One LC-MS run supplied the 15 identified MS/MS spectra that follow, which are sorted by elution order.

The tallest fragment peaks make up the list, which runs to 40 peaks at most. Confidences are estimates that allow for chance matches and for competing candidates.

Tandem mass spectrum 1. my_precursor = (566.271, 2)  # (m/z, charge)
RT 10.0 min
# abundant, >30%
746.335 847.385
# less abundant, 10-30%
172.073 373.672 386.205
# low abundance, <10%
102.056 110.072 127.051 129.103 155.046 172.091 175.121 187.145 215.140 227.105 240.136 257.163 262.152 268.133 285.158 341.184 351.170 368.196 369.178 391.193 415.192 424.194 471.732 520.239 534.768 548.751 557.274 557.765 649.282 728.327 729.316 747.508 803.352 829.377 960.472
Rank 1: GNITPEEESR (prob. 0.99)
Chemical formula: C45H74N14O20
Calculated mass: 1130.5204 Da
Protein: Zinc transport system substrate-binding protein (SAMN02745219_02043, A0A1M6HM04)
Observed mass: 1130.527 Da
Stretches of unproven order: G1-N2
Assignments: 175.121 (y1); 262.152 (y2); 391.193 (y3); 520.239 (y4); 649.282 (y5); 746.335 (y6); 373.672 (y6++); 847.385 (y7); 424.194 (y7++); 960.472 (y8); 172.073 (b2); 285.158 (b3); 386.205 (b4); 728.327 (y6-H2O); 829.377 (y7-H2O); 415.192 (y7-H2O++); 471.732 (y8-H2O++); 155.046 (b2-NH3); 268.133 (b3-NH3); 368.196 (b4-H2O); 369.178 (b4-NH3); 257.163 (a3); 187.145 (internal-IT-CO); 215.140 (internal-IT); 227.105 (internal-PE); 102.056 (imm E)

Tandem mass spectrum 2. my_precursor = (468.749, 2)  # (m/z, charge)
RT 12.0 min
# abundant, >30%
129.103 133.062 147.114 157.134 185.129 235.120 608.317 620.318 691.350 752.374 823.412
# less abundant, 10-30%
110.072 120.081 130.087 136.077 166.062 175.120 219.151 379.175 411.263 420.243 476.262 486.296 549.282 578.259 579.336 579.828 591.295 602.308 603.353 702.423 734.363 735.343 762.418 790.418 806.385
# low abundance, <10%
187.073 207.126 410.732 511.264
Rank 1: LAGSPHGLAN (prob. 0.90)
Chemical formula: C40H65N13O13
Calculated mass: 935.4825 Da
Protein: Protease HtpX homolog (htpX, A0A1M6MHD0)
Observed mass: 935.483 Da
Stretches of unproven order: G3-S4, H6-G7, L8-A9
Assignments: 133.062 (y1); 511.264 (y5); 608.317 (y6); 752.374 (y8); 823.412 (y9); 185.129 (b2); 620.318 (b7); 187.073 (y2-NH3); 591.295 (y6-NH3); 734.363 (y8-H2O); 735.343 (y8-NH3); 806.385 (y9-NH3); 602.308 (b7-H2O); 157.134 (a2); 207.126 (internal-PH-CO); 235.120 (internal-PH); 379.175 (internal-GSPH); 476.262 (internal-PHGLA); 110.072 (imm H)

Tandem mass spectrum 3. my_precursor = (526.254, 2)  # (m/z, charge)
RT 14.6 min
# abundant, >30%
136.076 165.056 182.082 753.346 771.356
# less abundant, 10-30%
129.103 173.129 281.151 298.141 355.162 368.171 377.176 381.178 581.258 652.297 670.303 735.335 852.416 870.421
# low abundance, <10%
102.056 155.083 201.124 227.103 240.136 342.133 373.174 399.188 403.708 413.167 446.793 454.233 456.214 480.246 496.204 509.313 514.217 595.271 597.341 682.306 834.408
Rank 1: EKDPEATVY (prob. 0.99)
Chemical formula: C46H70N10O18
Calculated mass: 1050.4870 Da
Protein: Putative adenylylsulfate reductase-associated electron transfer protein QmoB (SAMN02745219_03060, A0A1M6L585)
Observed mass: 1050.493 Da
Stretches of unproven order: E1-D3, P4-A6
Assignments: 182.082 (y1); 281.151 (y2); 373.174 (b3); 670.303 (b6); 771.356 (b7); 870.421 (b8); 240.136 (b2-H2O); 355.162 (b3-H2O); 227.103 (b4-NH3++); 581.258 (b5-H2O); 652.297 (b6-H2O); 753.346 (b7-H2O); 377.176 (b7-H2O++); 852.416 (b8-H2O); 102.056 (a1); 173.129 (internal-TV-CO); 201.124 (internal-TV); 298.141 (internal-PEA); 342.133 (internal-DPE); 399.188 (internal-PEAT); 413.167 (internal-DPEA); 136.076 (imm Y)

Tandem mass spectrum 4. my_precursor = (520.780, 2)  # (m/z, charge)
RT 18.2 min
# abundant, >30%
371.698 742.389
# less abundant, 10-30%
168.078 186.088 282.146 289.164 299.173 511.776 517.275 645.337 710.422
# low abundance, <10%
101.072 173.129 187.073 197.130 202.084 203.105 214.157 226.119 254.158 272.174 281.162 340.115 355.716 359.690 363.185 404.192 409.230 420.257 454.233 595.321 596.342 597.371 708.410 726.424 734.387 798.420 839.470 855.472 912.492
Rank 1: QGLPQIN[+0.9840]NR (prob. 0.98)
Chemical formula: C43H73N15O15
Calculated mass: 1039.5411 Da
Protein: S-layer homology domain-containing protein (SAMN02745219_02941, A0A1M6KQ64)
Observed mass: 1039.545 Da
Stretches of unproven order: N8-R9
Assignments: 289.164 (y2); 404.192 (y3); 517.275 (y4); 645.337 (y5); 742.389 (y6); 371.698 (y6++); 855.472 (y7); 912.492 (y8); 186.088 (b2); 299.173 (b3); 363.185 (y6-NH3++); 168.078 (b2-H2O); 281.162 (b3-H2O); 282.146 (b3-NH3); 734.387 (b7-H2O); 101.072 (a1); 511.776 (precursor-H2O++); 226.119 (internal-PQ); 454.233 (internal-PQIN[+0.9840])

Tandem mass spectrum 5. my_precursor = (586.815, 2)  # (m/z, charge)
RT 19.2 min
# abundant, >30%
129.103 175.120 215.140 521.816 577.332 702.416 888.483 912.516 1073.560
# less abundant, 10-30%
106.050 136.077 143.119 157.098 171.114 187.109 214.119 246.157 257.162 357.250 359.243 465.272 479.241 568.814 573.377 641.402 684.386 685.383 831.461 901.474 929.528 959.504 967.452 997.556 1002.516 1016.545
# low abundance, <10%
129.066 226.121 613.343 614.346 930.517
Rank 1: VGGAGEETILAR (prob. 0.90)
Chemical formula: C49H85N15O18
Calculated mass: 1171.6197 Da
Protein: Flotillin-like protein FloA (floA, A0A1M6AAI3)
Observed mass: 1171.615 Da
Stretches of unproven order: T8-I9
Assignments: 175.120 (y1); 246.157 (y2); 359.243 (y3); 573.377 (y5); 702.416 (y6); 831.461 (y7); 888.483 (y8); 959.504 (y9); 1016.545 (y10); 1073.560 (y11); 157.098 (b2); 214.119 (b3); 685.383 (y6-NH3); 129.103 (a2); 129.066 (internal-GA); 215.140 (internal-TI)

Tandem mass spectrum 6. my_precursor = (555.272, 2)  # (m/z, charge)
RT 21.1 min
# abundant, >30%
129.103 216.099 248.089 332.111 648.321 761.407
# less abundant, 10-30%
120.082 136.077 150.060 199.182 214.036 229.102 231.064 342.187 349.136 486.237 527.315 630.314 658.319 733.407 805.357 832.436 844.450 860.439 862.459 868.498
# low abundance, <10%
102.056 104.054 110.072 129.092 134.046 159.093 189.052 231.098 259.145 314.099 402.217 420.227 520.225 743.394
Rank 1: KFGSPMITND (prob. 0.99)
Chemical formula: C48H76N12O16S
Calculated mass: 1108.5223 Da
Observed mass: 1108.529 Da
Stretches of unproven order: K1-S4
Assignments: 134.046 (y1); 248.089 (y2); 349.136 (y3); 420.227 (b4); 259.145 (b5++); 648.321 (b6); 761.407 (b7); 862.459 (b8); 231.064 (y2-NH3); 332.111 (y3-NH3); 402.217 (b4-H2O); 630.314 (b6-H2O); 743.394 (b7-H2O); 844.450 (b8-H2O); 733.407 (a7); 216.099 (internal-TN); 229.102 (internal-PM); 342.187 (internal-PMI); 104.054 (imm M); 120.082 (imm F)

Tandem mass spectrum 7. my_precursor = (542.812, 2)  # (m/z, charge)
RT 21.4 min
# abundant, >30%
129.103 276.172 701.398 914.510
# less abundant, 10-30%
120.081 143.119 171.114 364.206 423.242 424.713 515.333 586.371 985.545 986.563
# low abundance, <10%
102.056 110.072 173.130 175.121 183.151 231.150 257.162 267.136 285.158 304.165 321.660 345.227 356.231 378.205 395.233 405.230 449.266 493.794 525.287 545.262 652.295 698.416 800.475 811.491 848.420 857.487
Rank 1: VAGGVDAGLGIR (prob. 0.99)
Chemical formula: C46H81N15O15
Calculated mass: 1083.6037 Da
Observed mass: 1083.609 Da
Stretches of unproven order: G8-L9, G10-I11
Assignments: 175.121 (y1); 345.227 (y3); 515.333 (y5); 586.371 (y6); 701.398 (y7); 857.487 (y9); 914.510 (y10); 985.545 (y11); 171.114 (b2); 285.158 (b4); 143.119 (a2); 257.162 (a4)

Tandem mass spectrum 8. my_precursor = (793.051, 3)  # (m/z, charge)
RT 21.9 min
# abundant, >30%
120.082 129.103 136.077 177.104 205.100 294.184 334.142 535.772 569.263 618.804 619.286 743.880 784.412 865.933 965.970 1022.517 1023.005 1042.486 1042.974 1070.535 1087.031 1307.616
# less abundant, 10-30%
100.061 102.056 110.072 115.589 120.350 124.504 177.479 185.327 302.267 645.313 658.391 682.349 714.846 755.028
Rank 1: GFEIEASHHEVAPGQHEIDFK (prob. 0.90)
Chemical formula: C106H153N29O34
Calculated mass: 2376.1135 Da
Observed mass: 2376.131 Da
Stretches of unproven order: G1-F2, E5-A6, S7-E10, P13-D19, F20-K21
Assignments: 294.184 (y2); 1070.535 (y9); 535.772 (y9++); 865.933 (y15++); 965.970 (y17++); 1022.517 (y18++); 1087.031 (y19++); 205.100 (b2); 334.142 (b3); 569.263 (b10++); 618.804 (b11++); 1307.616 (b12); 1042.486 (b19++); 129.103 (y1-H2O); 645.313 (b12-H2O++); 177.104 (a2); 102.056 (imm E); 110.072 (imm H); 120.082 (imm F)

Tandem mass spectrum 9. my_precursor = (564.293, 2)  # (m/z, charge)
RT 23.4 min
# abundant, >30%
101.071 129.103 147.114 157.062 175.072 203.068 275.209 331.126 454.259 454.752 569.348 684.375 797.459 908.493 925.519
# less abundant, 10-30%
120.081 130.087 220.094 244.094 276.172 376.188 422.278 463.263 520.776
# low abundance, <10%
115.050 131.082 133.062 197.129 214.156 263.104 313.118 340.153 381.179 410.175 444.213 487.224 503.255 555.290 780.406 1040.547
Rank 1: SDQIDFFKK (prob. 0.99)
Chemical formula: C52H78N12O16
Calculated mass: 1126.5659 Da
Observed mass: 1126.571 Da
Stretches of unproven order: none
Assignments: 147.114 (y1); 275.209 (y2); 422.278 (y3); 569.348 (y4); 684.375 (y5); 797.459 (y6); 925.519 (y7); 463.263 (y7++); 1040.547 (y8); 520.776 (y8++); 203.068 (b2); 331.126 (b3); 444.213 (b4); 129.103 (y1-H2O); 130.087 (y1-NH3); 908.493 (y7-NH3); 454.259 (y7-H2O++); 454.752 (y7-NH3++); 313.118 (b3-H2O); 175.072 (a2); 555.290 (precursor-H2O++); 244.094 (internal-DQ); 263.104 (internal-DF); 276.172 (internal-FK); 376.188 (internal-IDF); 410.175 (internal-DFF); 101.071 (imm Q); 120.081 (imm F)

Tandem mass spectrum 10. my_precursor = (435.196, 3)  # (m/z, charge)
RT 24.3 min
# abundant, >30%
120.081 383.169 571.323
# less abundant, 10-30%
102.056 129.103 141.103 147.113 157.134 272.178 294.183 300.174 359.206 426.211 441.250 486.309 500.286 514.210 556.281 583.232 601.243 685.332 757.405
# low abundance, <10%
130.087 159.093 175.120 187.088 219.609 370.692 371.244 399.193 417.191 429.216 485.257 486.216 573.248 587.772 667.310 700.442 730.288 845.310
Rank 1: EDRMSEDFFK (prob. 0.99)
Chemical formula: C56H82N14O20S
Calculated mass: 1302.5551 Da
Protein: protein acetyllysine N-acetyltransferase (SAMN02745219_02950, A0A1M6KR03)
Observed mass: 1302.566 Da
Stretches of unproven order: D2-S5
Assignments: 147.113 (y1); 294.183 (y2); 441.250 (y3); 556.281 (y4); 685.332 (y5); 587.772 (y9++); 129.103 (y1-H2O); 130.087 (y1-NH3); 667.310 (y5-H2O); 383.169 (b3-H2O); 514.210 (b4-H2O); 601.243 (b5-H2O); 730.288 (b6-H2O); 845.310 (b7-H2O); 102.056 (a1); 120.081 (imm F)

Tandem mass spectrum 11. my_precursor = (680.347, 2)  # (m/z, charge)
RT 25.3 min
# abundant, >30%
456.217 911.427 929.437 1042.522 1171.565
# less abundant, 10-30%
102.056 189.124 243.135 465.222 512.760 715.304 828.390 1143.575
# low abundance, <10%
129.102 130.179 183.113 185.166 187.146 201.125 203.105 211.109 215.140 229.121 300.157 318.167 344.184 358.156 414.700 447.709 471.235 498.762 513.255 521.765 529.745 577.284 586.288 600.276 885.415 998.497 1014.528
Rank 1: REGQEDLTLEVA (prob. 0.99)
Chemical formula: C56H94N16O23
Calculated mass: 1358.6678 Da
Observed mass: 1358.679 Da
Stretches of unproven order: R1-Q4, V11-A12
Assignments: 189.124 (y2); 318.167 (y3); 471.235 (b4); 600.276 (b5); 715.304 (b6); 358.156 (b6++); 828.390 (b7); 414.700 (b7++); 929.437 (b8); 465.222 (b8++); 1042.522 (b9); 521.765 (b9++); 1171.565 (b10); 586.288 (b10++); 300.157 (y3-H2O); 911.427 (b8-H2O); 456.217 (b8-H2O++); 512.760 (b9-H2O++); 513.255 (b9-NH3++); 577.284 (b10-H2O++); 1014.528 (a9); 1143.575 (a10); 187.146 (internal-LT-CO); 201.125 (internal-DL-CO); 215.140 (internal-LT); 229.121 (internal-DL); 243.135 (internal-LE); 344.184 (internal-TLE); 102.056 (imm E)

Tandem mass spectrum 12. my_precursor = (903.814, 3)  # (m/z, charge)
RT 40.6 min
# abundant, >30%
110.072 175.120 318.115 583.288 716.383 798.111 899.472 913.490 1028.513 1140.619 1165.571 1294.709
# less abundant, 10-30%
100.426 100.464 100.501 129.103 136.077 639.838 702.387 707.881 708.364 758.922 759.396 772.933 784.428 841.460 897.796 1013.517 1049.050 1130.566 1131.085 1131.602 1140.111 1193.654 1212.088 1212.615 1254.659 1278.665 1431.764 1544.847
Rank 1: MADLPLRWPITHIHDEVAYYIR (prob. 0.90)
Chemical formula: C126H189N33O32S
Calculated mass: 2708.3897 Da
Protein: Fe-S oxidoreductase (SAMN02745219_00879, A0A1M6DAP5)
Observed mass: 2708.420 Da
Stretches of unproven order: M1-D3, P5-I10, V17-I21
Assignments: 175.120 (y1); 784.428 (y6); 913.490 (y7); 1028.513 (y8); 1165.571 (y9); 583.288 (y9++); 1278.665 (y10); 639.838 (y10++); 708.364 (y11++); 1140.111 (y18++); 798.111 (y19+++); 318.115 (b3); 1193.654 (b10); 1294.709 (b11); 1431.764 (b12); 716.383 (b12++); 1544.847 (b13); 772.933 (b13++); 841.460 (b14++); 1131.602 (y18-NH3++); 707.881 (b12-NH3++); 897.796 (precursor-H2O+++); 110.072 (imm H); 136.077 (imm Y); 1140.619 (y18++ 13C)

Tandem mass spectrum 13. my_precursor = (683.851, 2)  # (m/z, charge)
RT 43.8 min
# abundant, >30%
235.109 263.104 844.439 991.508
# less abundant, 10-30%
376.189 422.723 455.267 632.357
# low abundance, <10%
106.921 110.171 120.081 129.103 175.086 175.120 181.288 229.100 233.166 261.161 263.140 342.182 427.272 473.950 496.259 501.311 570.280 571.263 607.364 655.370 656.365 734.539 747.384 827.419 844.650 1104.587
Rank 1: DFIFPDMNIVR (prob. 0.99)
Chemical formula: C63H95N15O17S
Calculated mass: 1365.6751 Da
Protein: ATP-binding protein (SAMN02745219_01082, A0A1M6E0A6)
Observed mass: 1365.687 Da
Stretches of unproven order: D1-F2, N8-V10
Assignments: 175.120 (y1); 501.311 (y4); 632.357 (y5); 747.384 (y6); 844.439 (y7); 422.723 (y7++); 991.508 (y8); 496.259 (y8++); 1104.587 (y9); 263.104 (b2); 376.189 (b3); 827.419 (y7-NH3); 235.109 (a2); 233.166 (internal-FI-CO); 261.161 (internal-FI); 120.081 (imm F)

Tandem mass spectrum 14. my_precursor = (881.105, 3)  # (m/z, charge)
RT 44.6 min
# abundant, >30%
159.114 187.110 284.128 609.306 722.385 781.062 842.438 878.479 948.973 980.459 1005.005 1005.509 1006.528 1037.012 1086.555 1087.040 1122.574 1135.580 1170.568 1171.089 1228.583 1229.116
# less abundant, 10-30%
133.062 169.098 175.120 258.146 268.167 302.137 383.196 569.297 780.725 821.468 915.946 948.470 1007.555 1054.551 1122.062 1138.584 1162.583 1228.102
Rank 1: SVDPAVLEM[+15.9949]IDVAQEQGVITAFDR and a sodium ion in place of a proton (+21.982 Da), position not fixed by the fragments (prob. 0.90)
Protein: Carbon monoxide dehydrogenase (SAMN02745219_00981, A0A1M6DNC7)
Observed mass: 2640.293 Da
Assignments: 175.120 (y1); 609.306 (y5); 722.385 (y6); 821.468 (y7); 878.479 (y8); 1006.528 (y9); 1135.580 (y10); 842.438 (y15++); 915.946 (y16++); 980.459 (y17++); 1037.012 (y18++); 1086.555 (y19++); 1122.062 (y20++); 1170.568 (y21++); 780.725 (y21+++); 1228.102 (y22++); 187.110 (b2); 302.137 (b3); 569.297 (b6); 948.470 (y17-CH4SO++); 1005.005 (y18-CH4SO++); 1138.584 (y21-CH4SO++); 169.098 (b2-H2O); 284.128 (b3-H2O); 1007.555 (b10-CH4SO); 159.114 (a2); 268.167 (internal-PAV); 383.196 (internal-VDPA); 781.062 (y21+++ 13C); 948.973 (y17-CH4SO++ 13C); 1005.509 (y18-CH4SO++ 13C)

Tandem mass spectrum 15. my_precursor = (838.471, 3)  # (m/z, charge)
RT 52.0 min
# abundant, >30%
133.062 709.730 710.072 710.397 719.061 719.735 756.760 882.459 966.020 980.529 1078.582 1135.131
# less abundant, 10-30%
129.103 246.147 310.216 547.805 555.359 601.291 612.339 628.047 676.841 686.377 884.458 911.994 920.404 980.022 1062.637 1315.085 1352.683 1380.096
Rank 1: VRPEVWDVLEEVIKEHPVLLN (prob. 0.90)
Chemical formula: C116H185N29O33
Calculated mass: 2512.3690 Da
Protein: DNA-directed RNA polymerase subunit beta' (rpoC, A0A1M6LZ86)
Observed mass: 2512.391 Da
Stretches of unproven order: V1-D7, V8-L9, I13-H16, P17-L19
Assignments: 133.062 (y1); 246.147 (y2); 555.359 (y5); 1062.637 (y9); 710.397 (y12++); 882.459 (b7); 547.805 (b9++); 1352.683 (b11); 676.841 (b11++); 980.022 (b16++); 310.216 (internal-PVL)

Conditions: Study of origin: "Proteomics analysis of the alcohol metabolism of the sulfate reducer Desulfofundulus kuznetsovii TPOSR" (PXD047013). organism=Desulfofundulus sp. TPOSR. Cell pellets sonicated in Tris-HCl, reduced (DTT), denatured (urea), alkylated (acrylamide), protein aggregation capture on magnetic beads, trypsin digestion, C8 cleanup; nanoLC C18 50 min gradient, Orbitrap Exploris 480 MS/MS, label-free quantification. Experimental condition: strain: TPOSR (DSM 110707); genome: GCF_011393055.1; material: cells; treatment: methanol (20 mM) as electron donor; time: mid-exponential phase. Protease used: trypsin. The measurements used Orbitrap Exploris 480 as the mass spectrometer and HCD for fragmentation.